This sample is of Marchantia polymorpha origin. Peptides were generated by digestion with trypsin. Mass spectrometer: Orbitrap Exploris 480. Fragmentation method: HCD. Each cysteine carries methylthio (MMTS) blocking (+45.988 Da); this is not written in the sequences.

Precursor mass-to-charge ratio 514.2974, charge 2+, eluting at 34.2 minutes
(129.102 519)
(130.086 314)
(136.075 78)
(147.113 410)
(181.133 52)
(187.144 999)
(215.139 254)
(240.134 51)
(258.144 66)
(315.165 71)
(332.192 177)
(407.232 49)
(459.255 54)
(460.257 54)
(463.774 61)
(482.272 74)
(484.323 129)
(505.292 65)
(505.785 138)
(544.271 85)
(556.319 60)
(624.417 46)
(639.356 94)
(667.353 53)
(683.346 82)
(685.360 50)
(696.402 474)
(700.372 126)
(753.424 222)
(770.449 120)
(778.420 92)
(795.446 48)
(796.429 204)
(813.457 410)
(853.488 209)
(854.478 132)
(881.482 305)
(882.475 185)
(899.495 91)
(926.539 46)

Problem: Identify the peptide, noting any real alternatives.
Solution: TLIRPDGQK
Match probability: 99%

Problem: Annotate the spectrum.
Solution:
147.113,y(1)
332.192,y(3)
544.271,y(5)
700.372,y(6)
813.457,y(7)
407.232,y(7)^2
926.539,y(8)
463.774,y(8)^2
215.139,b(2)
484.323,b(4)
696.402,b(6)
753.424,b(7)
881.482,b(8)
129.102,y(1)-18
130.086,y(1)-17
258.144,y(2)-17
315.165,y(3)-17
683.346,y(6)-17
795.446,y(7)-18
796.429,y(7)-17
187.144,a(2)
853.488,a(8)
505.292,p-18^2
505.785,p-17^2
482.272,IRPD internal

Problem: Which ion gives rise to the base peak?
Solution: m/z 187.144, ion a(2), the first 2 residues (TL), charge 1+, minus CO.

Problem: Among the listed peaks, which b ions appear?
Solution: b2, b4, b6, b7 and b8.

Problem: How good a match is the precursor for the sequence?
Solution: Against the calculated m/z of 514.2984, the error is -1.9 ppm.